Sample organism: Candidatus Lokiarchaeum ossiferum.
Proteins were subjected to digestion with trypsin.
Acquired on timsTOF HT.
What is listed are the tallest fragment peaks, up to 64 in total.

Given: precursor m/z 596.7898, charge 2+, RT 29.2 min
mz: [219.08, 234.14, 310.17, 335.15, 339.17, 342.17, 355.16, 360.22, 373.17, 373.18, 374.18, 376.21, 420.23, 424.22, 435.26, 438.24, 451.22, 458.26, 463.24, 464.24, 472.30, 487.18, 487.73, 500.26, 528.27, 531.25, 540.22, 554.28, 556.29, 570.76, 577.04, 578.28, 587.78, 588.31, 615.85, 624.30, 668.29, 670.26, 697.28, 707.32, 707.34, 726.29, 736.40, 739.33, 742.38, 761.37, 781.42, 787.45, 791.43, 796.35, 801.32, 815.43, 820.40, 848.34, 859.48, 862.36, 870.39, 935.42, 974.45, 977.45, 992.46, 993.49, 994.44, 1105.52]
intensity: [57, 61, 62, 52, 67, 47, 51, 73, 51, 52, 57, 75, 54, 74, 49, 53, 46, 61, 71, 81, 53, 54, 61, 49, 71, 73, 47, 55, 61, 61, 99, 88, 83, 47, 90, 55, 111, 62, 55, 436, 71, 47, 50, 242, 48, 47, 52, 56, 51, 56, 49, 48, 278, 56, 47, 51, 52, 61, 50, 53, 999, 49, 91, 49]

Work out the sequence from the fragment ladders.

The precursor at m/z 596.7898, charge 2+, has a neutral mass of 1191.565 Da.

y series read C-terminus first; origin at water plus a proton (19.018):
y2 234.14: +215.12 = possibly K + S
y4 376.21: +142.07 = tentatively A + A
y5 463.24: +87.03 = S
y6 578.28: +115.04 = D
y7 707.32: +129.04 = E
y8 820.40: +113.08 = L/I
y9 935.42: +115.02 = D
y10 992.46: +57.04 = G
The gap from the last y ion to the whole peptide (MH+) is 200.11, which corresponds to possibly L/I + S, or T + V

Result: [200.11]GDLEDS[142.07][215.12], incomplete where a mass is shown. Read L as L or I.

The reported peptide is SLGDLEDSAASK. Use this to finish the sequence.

SL accounts for the 200.11 gap (calc. 200.116).
AA accounts for the 142.07 gap (calc. 142.074).
SK accounts for the 215.12 gap (calc. 215.127).
Total: 1191.562 Da calculated, 1191.565 Da from the precursor.

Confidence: 99%
What each peak is: 234.14: y2, 376.21: y4, 463.24: y5, 578.28: y6, 707.32: y7, 820.40: y8, 935.42: y9, 992.46: y10, 1105.52: y11, 373.17: b4, 974.45: y10-H2O, 487.73: y10-H2O(2+), 355.16: b4-H2O, 870.39: b9-H2O, 587.78: parent-H2O(2+)